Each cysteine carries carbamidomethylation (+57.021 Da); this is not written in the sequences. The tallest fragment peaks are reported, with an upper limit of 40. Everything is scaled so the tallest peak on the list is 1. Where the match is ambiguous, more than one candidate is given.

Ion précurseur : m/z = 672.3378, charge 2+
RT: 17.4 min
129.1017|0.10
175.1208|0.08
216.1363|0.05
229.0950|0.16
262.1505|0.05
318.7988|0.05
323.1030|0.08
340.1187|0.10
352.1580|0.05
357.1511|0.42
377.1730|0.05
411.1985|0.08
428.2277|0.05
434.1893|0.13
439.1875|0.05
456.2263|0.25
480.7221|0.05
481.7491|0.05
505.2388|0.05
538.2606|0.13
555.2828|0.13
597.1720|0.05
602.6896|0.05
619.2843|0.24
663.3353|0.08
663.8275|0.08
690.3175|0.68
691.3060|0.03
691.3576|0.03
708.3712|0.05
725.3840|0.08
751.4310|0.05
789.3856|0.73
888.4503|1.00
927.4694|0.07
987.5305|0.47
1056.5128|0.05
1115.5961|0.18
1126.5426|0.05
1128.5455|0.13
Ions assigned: y1 = 175.1208, y2 = 262.1505, y3 = 377.1730, y5 = 505.2388, y6 = 619.2843, y7 = 690.3175, y8 = 789.3856, y9 = 888.4503, y10 = 987.5305, y11 = 1115.5961, b2 = 229.0950, b3 = 357.1511, b4 = 456.2263, b5 = 555.2828, b7 = 725.3840, b3-NH3 = 340.1187, b4-NH3 = 439.1875, b5-NH3 = 538.2606, b7-NH3 = 708.3712, a4 = 428.2277, precursor-H2O²⁺ = 663.3353, precursor-NH3²⁺ = 663.8275
Ranking: {"NNQVVVANAGDSR": "almost certain, 99%"}
PTMs: none
Precursor error: +1.6 ppm
Explained intensity: 81%
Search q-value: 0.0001
Stretches of unproven order: A9-G10

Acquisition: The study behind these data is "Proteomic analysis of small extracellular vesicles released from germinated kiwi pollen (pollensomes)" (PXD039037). The specimen is from Actinidia chinensis. Sample conditions: material: extracellular vesicles from pollen; treatment: germinated pollen; medium: germination medium (10% sucrose, boric acid, calcium nitrate). Digestion of the proteins employed trypsin. The instrument was TripleTOF 6600.